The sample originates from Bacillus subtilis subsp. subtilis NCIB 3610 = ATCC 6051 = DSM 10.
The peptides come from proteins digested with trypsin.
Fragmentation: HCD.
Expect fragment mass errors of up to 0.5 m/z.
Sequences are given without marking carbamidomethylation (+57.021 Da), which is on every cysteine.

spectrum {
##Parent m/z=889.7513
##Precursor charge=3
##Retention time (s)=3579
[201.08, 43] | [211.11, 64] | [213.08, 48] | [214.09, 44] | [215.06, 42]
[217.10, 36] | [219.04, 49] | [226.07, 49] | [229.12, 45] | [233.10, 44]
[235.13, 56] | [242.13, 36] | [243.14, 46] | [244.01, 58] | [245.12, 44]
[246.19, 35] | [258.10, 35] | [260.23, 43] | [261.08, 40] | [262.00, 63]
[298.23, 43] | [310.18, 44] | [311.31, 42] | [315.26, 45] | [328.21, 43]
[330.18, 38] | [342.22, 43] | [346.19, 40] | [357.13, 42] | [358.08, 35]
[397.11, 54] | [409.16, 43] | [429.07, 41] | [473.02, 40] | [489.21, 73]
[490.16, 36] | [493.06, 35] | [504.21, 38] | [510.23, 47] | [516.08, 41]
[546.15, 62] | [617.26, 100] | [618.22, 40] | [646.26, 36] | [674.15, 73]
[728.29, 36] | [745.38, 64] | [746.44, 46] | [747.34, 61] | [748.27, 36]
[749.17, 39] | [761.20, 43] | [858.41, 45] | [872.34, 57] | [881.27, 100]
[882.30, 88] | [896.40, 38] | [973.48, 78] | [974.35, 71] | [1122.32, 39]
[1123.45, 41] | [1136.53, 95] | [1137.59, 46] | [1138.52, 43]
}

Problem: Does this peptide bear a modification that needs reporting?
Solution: Modifications to report: none.

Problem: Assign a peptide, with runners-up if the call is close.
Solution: DMNEAEAYSYFPLYDIQAQSALK
Estimated probability: 99%
Also possible: none

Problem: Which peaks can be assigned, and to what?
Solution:
  260.23 y2
  546.15 y5
  617.26 y6
  745.38 y7
  858.41 y8
  973.48 y9
  1136.53 y10
  747.34 y13^2
  872.34 y15^2
  761.20 b7
  242.13 y2-H2O
  219.04 a2
  618.22 y6 13C
  1137.59 y10 13C

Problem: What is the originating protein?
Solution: Plipastatin synthase subunit C (ppsC, P39847), residues 320 to 342.

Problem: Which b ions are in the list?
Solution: b7.